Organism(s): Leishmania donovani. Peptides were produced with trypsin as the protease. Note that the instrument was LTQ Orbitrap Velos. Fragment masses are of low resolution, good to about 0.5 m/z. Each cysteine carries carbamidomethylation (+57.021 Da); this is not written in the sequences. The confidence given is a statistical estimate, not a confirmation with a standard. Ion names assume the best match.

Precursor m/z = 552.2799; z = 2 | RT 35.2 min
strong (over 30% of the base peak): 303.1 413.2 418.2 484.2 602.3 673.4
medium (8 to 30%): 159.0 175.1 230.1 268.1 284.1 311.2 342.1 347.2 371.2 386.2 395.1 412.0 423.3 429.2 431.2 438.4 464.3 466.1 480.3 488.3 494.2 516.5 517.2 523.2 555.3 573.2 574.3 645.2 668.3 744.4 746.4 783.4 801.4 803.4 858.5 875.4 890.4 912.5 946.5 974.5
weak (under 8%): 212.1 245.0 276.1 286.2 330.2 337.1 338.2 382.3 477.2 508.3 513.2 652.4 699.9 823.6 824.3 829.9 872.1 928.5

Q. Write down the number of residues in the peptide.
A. The peptide is 13 residues long.

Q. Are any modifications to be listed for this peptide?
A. Modifications to report: none.

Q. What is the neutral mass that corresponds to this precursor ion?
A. A neutral mass of 1102.545 Da follows from (m/z − 1.00728) × 2.

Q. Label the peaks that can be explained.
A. y1 +R (175.1); y4 +DGA (418.2); y6 +AL (602.3); y7 +A (673.4); y7²⁺ (337.1); y8 +A (744.4); b2 +TG (159.0); b6 (431.2); b8 +AA (573.2); y3-NH3 (286.2); y5-H2O (513.2); y11-NH3 (928.5); b5-H2O (342.1); b6-H2O (413.2); b7-H2O (484.2); b8-H2O (555.3); b9-H2O (668.3); y3 or b4 (303.1); b10-H2O or y9-H2O (783.4); y9 or b10 (801.4)

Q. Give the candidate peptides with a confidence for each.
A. TGSGGAAALDGAR (99%)

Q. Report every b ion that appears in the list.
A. b2, b6 and b8.

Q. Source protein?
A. methionine--tRNA ligase (CGC20_22480, A0A504Y1G6), residues 2160 to 2172 (not unique: other genes encoding it, 4).

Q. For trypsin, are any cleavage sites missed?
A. No missed cleavages.